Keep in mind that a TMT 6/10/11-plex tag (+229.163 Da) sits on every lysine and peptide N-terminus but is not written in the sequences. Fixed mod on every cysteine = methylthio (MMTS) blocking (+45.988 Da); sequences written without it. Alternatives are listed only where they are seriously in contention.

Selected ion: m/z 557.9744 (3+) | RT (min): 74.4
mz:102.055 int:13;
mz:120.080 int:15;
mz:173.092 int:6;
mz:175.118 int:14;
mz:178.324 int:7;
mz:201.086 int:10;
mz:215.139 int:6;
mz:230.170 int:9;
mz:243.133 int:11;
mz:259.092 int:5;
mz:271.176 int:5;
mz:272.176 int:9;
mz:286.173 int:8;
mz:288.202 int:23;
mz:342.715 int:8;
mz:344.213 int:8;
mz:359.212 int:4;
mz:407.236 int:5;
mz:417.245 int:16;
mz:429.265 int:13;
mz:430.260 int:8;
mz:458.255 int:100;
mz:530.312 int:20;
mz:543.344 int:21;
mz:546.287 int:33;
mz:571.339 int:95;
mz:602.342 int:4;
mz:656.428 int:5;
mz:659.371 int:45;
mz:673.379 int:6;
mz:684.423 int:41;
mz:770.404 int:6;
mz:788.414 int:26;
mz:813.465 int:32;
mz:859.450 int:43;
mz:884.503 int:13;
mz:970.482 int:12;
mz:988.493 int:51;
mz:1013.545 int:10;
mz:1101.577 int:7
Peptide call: NNLLQ(+0.98)AELEELR
Certainty: very high
PTMs: deamidation on Q5
Formula: C69[13C]4H123N18[15N]O25
Calculated monoisotopic mass: 1670.9042 Da
Precursor mass error: -1.7 ppm
Matched intensity: 87%
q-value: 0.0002
Neutral mass: 1670.901 Da
Peaks accounted for: imm E at 102.055 | internal-Q(+0.98)A-CO at 173.092 | y1 at 175.118 | internal-Q(+0.98)A at 201.086 | internal-LQ(+0.98)-CO at 215.139 | cleaved tag at 230.170 | internal-LQ(+0.98) at 243.133 | internal-EE at 259.092 | y2-NH3 at 271.176 | y2 at 288.202 | b1 at 344.213 | y3 at 417.245 | a2 at 430.260 | b2 at 458.255 | a3 at 543.344 | y4 at 546.287 | b3 at 571.339 | a4 at 656.428 | y5 at 659.371 | b4 at 684.423 | y6-H2O at 770.404 | y6 at 788.414 | b5 at 813.465 | y7 at 859.450 | b6 at 884.503 | y8-H2O at 970.482 | y8 at 988.493 | b7 at 1013.545 | y9 at 1101.577

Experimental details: Source organism: Mus musculus. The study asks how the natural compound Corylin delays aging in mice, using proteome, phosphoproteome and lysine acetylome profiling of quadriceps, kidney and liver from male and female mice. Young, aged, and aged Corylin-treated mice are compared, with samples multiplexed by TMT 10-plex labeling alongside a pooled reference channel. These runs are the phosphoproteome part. The sample: strain: C57BL/6J; material: quadriceps muscle; extract: TiO2 phosphopeptide enrichment (acetyl-lysine flow-through); sex: female; mixed groups: young, aged, aged + Corylin, pooled reference. The peptides result from digestion with trypsin. Instrument = Orbitrap Fusion Lumos.